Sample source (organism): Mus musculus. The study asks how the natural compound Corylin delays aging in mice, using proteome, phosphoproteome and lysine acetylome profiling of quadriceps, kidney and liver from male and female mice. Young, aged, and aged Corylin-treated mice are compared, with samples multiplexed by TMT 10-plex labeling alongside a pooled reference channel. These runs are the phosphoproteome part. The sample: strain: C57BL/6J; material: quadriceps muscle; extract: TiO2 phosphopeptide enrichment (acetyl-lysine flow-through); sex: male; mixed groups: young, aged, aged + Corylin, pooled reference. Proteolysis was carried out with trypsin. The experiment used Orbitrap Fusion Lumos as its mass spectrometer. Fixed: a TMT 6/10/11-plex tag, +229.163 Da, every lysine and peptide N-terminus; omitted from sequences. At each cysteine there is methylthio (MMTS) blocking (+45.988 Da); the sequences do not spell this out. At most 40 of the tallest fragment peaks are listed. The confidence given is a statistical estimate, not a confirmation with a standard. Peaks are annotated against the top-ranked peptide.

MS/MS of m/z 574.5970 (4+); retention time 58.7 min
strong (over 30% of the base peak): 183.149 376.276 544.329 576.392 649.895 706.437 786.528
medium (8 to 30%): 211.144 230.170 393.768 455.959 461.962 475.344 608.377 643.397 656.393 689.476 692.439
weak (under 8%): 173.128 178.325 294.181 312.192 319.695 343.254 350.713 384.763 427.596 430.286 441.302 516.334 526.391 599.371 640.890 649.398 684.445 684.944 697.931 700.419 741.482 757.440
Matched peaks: 376.276 = y1 +K, 475.344 = y2 +V, 576.392 = y3 +T, 689.476 = y4 +I, 786.528 = y5 +P, 393.768 = y5++, 343.254 = b1 +L, 430.286 = b2 +S, 544.329 = b3 +N, 643.397 = b4 +V, 700.419 = b5 +G, 757.440 = b6 +G, 608.377 = b8++ +TK, 384.763 = y5-H2O++, 441.302 = y6-H2O++, 599.371 = b8-H2O++, 649.895 = b9-H3PO4++, 706.437 = b10-H3PO4++, 516.334 = a3, 183.149 = IP-CO internal, 211.144 = IP internal, 294.181 = PIT-H2O internal, 312.192 = PIT internal, 230.170 = whole tag
Putative peptide: LSNVGGTKT[Phospho]IPITVK
Probability: 70%
Could also be: LSNVGGT[Phospho]KTIPITVK (prob. 25%)
Species: Mus musculus